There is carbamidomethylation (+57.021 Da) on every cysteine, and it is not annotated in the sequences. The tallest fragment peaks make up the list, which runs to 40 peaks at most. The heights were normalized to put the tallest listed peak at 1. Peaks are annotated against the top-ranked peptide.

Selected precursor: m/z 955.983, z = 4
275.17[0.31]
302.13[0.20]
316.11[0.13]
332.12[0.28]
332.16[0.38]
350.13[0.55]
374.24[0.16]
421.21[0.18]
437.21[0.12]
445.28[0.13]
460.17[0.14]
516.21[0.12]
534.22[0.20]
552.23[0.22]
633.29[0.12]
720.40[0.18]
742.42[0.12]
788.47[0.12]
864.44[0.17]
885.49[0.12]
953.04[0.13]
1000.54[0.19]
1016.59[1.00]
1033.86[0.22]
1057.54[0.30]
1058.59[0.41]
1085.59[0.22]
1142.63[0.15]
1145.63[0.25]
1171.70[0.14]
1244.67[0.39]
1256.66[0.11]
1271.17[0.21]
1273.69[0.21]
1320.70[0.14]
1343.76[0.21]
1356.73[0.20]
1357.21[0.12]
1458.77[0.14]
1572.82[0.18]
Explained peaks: 1016.59: y_10; 350.13: int FSD; 332.16: b_3-H2O; 275.17: y_3; 1057.54: y_29³⁺; 332.12: int FSD-H2O; 1145.63: y_11; 1033.86: y_28³⁺; 1085.59: y_19²⁺; 552.23: b_5; 1273.69: y_12; 1271.17: y_22²⁺; 302.13: int SDV; 534.22: b_5-H2O; 720.40: y_7; 374.24: y_4; 1320.70: y_23²⁺; 445.28: y_5; 316.11: int DEA; 633.29: b_6-H2O; 1256.66: y_12-NH3
Peptide: TTFSDVAGSDEAVEELHEIKEFLQEPAKFQAVGAK
Probability: 90%
PTMs: none | Explained intensity: 62% | Bonds covered: 13 of 34 | From protein: ATP-dependent zinc metalloprotease FtsH (ftsH, A0ABY6I9C2) | Precursor neutral mass: 3819.903 Da

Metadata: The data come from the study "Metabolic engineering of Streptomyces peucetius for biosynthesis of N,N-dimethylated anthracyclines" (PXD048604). Sample species: Streptomyces peucetius subsp. caesius. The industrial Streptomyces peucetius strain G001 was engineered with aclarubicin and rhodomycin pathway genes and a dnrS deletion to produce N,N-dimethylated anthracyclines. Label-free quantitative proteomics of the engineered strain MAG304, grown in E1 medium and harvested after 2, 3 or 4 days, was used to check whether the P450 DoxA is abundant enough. The sample was digested using trypsin. Spectra from Q Exactive HF, fragmentation method HCD.